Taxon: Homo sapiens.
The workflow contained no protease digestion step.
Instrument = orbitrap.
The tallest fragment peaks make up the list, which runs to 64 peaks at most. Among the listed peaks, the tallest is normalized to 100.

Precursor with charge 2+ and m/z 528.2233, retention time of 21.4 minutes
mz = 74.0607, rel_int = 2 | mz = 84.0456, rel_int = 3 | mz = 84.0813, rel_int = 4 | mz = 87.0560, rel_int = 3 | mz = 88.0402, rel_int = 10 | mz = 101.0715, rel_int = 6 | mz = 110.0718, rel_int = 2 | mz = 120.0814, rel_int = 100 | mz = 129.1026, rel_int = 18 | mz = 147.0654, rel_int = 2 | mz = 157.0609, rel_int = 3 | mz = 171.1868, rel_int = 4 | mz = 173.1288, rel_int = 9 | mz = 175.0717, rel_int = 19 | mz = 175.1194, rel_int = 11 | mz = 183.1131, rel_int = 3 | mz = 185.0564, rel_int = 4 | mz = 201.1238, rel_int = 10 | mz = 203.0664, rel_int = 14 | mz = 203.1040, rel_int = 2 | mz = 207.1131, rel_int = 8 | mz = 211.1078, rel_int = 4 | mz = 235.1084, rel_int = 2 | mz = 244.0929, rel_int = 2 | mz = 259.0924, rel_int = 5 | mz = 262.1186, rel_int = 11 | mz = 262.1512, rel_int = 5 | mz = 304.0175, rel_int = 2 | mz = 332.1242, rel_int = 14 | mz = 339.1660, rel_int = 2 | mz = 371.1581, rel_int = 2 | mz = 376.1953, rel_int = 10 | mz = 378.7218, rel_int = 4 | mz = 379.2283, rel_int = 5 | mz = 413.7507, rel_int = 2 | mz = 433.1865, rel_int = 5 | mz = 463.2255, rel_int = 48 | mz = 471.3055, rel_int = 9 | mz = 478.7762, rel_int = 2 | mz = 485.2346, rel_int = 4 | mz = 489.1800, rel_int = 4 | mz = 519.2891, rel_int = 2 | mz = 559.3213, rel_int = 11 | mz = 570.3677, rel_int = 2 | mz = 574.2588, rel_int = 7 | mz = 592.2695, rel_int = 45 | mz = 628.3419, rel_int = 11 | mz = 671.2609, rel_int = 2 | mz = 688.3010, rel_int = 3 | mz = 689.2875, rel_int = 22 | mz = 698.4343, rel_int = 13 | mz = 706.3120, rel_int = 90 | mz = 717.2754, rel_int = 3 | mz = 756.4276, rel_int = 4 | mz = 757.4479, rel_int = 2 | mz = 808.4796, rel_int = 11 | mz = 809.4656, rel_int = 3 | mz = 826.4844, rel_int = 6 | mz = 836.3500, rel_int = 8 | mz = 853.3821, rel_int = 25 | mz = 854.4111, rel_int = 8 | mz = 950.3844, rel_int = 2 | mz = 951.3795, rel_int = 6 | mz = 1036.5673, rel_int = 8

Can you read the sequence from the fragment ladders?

The precursor appears at m/z 528.2233 with charge 2+; its neutral mass is 1054.432 Da.

The y-ion series, read from the C-terminus, with a start of 19.018 (water plus a proton):
y1 175.1194: +156.1016 = R
y2 262.1512: +87.0318 = S
y3 376.1953: +114.0441 = N
y4 463.2255: +87.0302 = S
y5 592.2695: +129.0440 = E
y6 706.3120: +114.0425 = N
y7 853.3821: +147.0701 = F
From the final y ion to the full peptide (MH+): 202.06 = a gap (could be D + S, in either order)

So far the sequence reads {202.06}FNESNSR, with masses in place of the unread parts.

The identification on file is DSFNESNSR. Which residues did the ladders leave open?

202.06 Da is DS, whose residues add up to 202.059.
Whole peptide: calculated 1054.432 Da, measured 1054.432.

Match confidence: 0.99
Ions assigned:
y1	175.12
y2	262.15
y3	376.20
y4	463.23
y5	592.27
y6	706.31
y7	853.38
b2	203.07
y5-H2O	574.26
y6-H2O	688.30
y6-NH3	689.29
y7-NH3	836.35
b2-H2O	185.06
b3-H2O	332.12
a1	88.04
a2	175.07
int SF-CO	207.11
int SF	235.11
int NE	244.09
int FN	262.12
immonium E-H2O	84.05
immonium N	87.06
immonium F	120.08